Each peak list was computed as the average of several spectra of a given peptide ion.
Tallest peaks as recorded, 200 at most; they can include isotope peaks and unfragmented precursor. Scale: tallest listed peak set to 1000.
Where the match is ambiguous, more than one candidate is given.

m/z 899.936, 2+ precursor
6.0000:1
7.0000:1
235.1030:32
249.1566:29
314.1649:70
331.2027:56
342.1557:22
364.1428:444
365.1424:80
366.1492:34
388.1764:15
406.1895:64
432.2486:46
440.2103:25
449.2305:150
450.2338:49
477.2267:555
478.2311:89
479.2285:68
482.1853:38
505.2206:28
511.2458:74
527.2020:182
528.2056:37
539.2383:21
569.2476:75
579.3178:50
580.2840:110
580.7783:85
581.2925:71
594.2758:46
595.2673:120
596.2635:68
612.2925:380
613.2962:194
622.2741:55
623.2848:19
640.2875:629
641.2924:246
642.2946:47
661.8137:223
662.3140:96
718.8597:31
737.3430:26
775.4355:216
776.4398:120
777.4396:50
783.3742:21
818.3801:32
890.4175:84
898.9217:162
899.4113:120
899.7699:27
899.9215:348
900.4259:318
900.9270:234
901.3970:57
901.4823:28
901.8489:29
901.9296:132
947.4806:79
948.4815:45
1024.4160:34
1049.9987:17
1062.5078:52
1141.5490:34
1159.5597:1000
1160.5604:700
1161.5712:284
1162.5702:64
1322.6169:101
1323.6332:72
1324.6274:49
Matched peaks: y3+ (331.20) | y4+ (432.25) | y5+ (579.32) | y7+ (775.44) | y9+ (947.48) | y10+ (1062.51) | y11+ (1159.56) | y11++ (580.28) | y12+ (1322.62) | y12++ (661.81) | y15++ (818.38) | b2+ (235.10) | b3+ (364.14) | b4+ (477.23) | b5+ (640.29) | b6+ (737.34) | b9+ (1024.42) | y11-H2O+ (1141.55) | b5-H2O+ (622.27) | a4+ (449.23) | a5+ (612.29) | p++ (899.92) | internal AEL (314.16) | internal ELY-H2O (388.18) | internal ELY (406.19) | internal PDGDP (482.19) | b3+ isotope (365.14) | b3+ 2nd isotope (366.15) | a4+ isotope (450.23) | b4+ isotope (478.23) | y11++ isotope (580.78) | a5+ isotope (613.30) | b5-H2O+ isotope (623.28) | b5+ isotope (641.29) | b5+ 2nd isotope (642.29) | y12++ isotope (662.31) | y7+ isotope (776.44) | y7+ 2nd isotope (777.44) | p++ isotope (900.43) | p++ 2nd isotope (900.93) | y9+ isotope (948.48) | y11+ isotope (1160.56) | y11+ 2nd isotope (1161.57) | y11+ 3rd isotope (1162.57) | y12+ isotope (1323.63) | y12+ 2nd isotope (1324.63)
Leading candidate: YAELYPDGDPVFTVGR, 99%
Monoisotopic mass: 1797.8574 Da | Bond coverage: 11 of 15 | Stretches of unproven order: G8-D9, P10-V11, V14-R16

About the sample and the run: This sample is of Zea mays origin. The peptide ions were fragmented by CID.